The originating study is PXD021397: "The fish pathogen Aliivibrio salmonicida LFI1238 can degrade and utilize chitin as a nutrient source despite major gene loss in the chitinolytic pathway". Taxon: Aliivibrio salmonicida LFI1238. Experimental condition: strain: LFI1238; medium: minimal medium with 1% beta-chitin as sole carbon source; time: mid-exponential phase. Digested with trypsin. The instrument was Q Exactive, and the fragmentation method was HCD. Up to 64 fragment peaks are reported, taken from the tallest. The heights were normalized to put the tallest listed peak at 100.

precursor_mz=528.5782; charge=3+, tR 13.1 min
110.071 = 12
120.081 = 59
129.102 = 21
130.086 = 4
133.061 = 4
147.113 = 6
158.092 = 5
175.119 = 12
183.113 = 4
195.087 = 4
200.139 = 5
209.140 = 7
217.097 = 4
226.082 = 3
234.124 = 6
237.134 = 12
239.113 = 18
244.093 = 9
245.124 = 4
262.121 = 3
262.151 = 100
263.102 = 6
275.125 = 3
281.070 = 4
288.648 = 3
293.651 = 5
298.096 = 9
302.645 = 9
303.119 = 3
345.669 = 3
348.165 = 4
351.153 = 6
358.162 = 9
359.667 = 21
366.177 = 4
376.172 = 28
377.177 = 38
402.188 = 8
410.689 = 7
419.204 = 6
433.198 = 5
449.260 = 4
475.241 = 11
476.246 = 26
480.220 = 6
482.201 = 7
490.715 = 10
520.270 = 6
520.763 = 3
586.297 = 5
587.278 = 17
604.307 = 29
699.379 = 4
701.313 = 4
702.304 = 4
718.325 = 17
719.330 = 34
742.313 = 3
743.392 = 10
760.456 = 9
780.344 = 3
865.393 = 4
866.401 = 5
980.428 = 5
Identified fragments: y1 +R 175.119 | y2 +S 262.151 | y3 +D 377.177 | y4 +V 476.246 | y5 +Q 604.307 | y6 +D 719.330 | y7 +F 866.401 | b2 +TH 239.113 | b3 +H 376.172 | b4 +V 475.241 | b5++ +E 302.645 | b6 +N 718.325 | b6++ 359.667 | b7 +F 865.393 | b7++ 433.198 | b8 +D 980.428 | b8++ 490.715 | y1-NH3 158.092 | y2-NH3 245.124 | y5-H2O 586.297 | y5-NH3 587.278 | y5-H2O++ 293.651 | y6-NH3 702.304 | b3-H2O 358.162 | b6-NH3++ 351.153 | b8-NH3++ 482.201 | int(HV-CO) 209.140 | int(EN-H2O) 226.082 | int(HV) 237.134 | int(EN) 244.093 | int(FD) 263.102 | int(HH) 275.125 | int(HVE-H2O) 348.165 | int(HVE) 366.177 | int(HVEN) 480.220 | imm. H 110.071 | imm. F 120.081
Best match: THHVENFDQVDSR
Estimated probability: 99%
Modifications: none; Chemical formula: C66H98N22O24; Theoretical neutral mass: 1582.7124 Da; Mass error: +0.2 ppm; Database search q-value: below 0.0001; Source protein: Putative outer membrane protein (VSAL_I0165, B6EPC2); Precursor neutral mass: 1582.713 Da; Order not fixed by the main ion series: T1-H2